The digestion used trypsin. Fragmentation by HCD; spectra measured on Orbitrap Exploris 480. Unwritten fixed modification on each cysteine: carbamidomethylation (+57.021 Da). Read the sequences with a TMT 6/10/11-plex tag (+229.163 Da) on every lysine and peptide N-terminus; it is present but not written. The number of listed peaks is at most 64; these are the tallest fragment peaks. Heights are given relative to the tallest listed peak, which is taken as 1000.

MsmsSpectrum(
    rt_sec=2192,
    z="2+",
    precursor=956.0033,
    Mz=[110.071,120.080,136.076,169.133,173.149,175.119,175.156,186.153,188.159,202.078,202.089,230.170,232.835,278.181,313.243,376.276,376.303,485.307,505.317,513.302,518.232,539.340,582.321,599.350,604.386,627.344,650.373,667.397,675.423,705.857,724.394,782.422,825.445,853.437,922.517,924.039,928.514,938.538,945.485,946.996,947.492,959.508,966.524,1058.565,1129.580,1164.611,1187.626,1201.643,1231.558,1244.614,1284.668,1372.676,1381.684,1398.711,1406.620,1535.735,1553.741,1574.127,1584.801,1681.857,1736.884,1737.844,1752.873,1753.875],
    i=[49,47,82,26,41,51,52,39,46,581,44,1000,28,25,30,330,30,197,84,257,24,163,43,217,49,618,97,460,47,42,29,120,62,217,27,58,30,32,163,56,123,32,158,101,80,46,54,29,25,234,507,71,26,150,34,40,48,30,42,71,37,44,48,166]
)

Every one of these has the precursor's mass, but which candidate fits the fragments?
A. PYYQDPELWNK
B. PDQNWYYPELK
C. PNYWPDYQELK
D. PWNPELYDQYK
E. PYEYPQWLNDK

D fits best. Matches (b and y ions) = 3 for A, 3 for B, 3 for C, 19 for D and 3 for E.

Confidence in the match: 99%
Peaks accounted for: {"230.170": "cleaved tag", "627.344": "b3", "1284.668": "y8", "667.397": "y3", "376.276": "y1", "513.302": "b2", "1244.614": "b8", "599.350": "a3", "853.437": "b5", "485.307": "a2", "539.340": "y2", "945.485": "y5", "966.524": "b6", "1398.711": "y9", "947.492": "precursor-17^2+", "782.422": "y4", "1058.565": "y6", "650.373": "y3-17", "136.076": "Imm-Y", "1129.580": "b7", "1372.676": "b9", "825.445": "a5", "946.996": "precursor-18^2+", "1187.626": "y7", "1584.801": "y10", "1535.735": "b10", "724.394": "b4", "1381.684": "y9-17"}